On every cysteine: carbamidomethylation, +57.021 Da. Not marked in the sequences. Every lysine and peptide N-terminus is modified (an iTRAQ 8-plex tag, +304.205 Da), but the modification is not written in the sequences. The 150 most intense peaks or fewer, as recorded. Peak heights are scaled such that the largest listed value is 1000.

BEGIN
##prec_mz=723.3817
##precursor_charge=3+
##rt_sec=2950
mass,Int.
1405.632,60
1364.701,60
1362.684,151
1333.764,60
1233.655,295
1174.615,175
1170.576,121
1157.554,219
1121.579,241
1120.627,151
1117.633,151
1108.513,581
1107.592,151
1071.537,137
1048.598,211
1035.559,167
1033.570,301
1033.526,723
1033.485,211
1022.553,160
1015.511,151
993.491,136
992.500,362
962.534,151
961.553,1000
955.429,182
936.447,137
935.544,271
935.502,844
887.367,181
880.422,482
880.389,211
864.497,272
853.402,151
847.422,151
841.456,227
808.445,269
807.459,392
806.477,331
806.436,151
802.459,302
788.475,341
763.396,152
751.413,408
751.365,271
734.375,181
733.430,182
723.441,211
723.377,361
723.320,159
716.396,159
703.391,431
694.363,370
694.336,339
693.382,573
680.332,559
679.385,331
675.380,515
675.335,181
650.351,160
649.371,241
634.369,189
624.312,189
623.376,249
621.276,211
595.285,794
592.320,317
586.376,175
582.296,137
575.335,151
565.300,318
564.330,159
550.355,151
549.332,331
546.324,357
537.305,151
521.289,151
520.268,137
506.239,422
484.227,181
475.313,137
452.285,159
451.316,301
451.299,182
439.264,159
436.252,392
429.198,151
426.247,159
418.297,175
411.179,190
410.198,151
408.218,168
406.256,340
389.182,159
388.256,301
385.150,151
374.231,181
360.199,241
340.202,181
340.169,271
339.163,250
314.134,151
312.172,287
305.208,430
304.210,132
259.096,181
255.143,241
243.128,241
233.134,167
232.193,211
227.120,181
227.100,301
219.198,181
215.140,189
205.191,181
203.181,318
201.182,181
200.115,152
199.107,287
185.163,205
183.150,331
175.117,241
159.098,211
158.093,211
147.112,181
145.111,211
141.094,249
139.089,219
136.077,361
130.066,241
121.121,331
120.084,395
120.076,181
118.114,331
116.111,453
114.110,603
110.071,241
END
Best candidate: TWTLELSPELVSMTTR
Confidence: very strong
Modified residues: only the fixed ones
Elemental formula: C89[13C]7H158N23[15N]O30S
Theoretical neutral mass: 2167.1502 Da
Mass error: -12.4 ppm
Matched intensity: 24%
From protein: Nucleoporin 205 (NUP205, A0ABI7WIM5)
Location: 157-172
Identified fragments: 114.110 [tag reporter], 116.111 [tag reporter], 118.114 [tag reporter], 121.121 [tag reporter], 158.093 [y1-NH3], 175.117 [y1], 314.134 [internal SPE], 339.163 [y6-NH3^2+], 406.256 [b1], 564.330 [a2], 595.285 [y5], 675.380 [b3-H2O], 693.382 [b3], 694.363 [y6], 788.475 [b4-H2O], 806.477 [b4], 935.502 [b5], 1015.511 [y9-H2O], 1033.526 [y9], 1048.598 [b6], 1117.633 [b7-H2O], 1233.655 [y11], 1362.684 [y12]

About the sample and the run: This sample is of Felis catus origin. Conditions of this sample: time: 7 days post-infection. Proteins were digested with trypsin. The instrument in this experiment was TripleTOF 5600.